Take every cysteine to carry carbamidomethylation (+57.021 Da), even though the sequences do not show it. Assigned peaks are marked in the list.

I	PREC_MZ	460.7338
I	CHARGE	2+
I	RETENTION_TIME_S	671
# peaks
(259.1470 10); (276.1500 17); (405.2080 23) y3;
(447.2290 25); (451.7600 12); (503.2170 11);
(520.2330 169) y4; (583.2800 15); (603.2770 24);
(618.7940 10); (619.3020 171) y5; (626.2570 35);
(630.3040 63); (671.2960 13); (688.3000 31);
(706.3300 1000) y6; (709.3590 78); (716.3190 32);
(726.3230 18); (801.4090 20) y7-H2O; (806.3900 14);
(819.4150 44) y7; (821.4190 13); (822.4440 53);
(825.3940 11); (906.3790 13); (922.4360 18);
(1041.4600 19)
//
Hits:
1. TLSVDETR (0.99)
Molecular formula: C37H65N11O16
Precursor error: -8.7 ppm
Explained intensity: 73%
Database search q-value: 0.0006
Protein: Amine oxidase (PDIGIT_LOCUS6462, A0A9W4XIQ2)
Organism: Periconia digitata
Observed mass: 919.453 Da
Residues whose order the peaks leave open: E6-R8

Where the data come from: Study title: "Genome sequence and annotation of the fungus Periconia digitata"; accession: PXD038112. Derived from Periconia digitata. Conditions of this sample: strain: Y3 (CNCM I-4278); material: mycelium. Peptides were produced with trypsin as the protease. The instrument used was timsTOF Pro.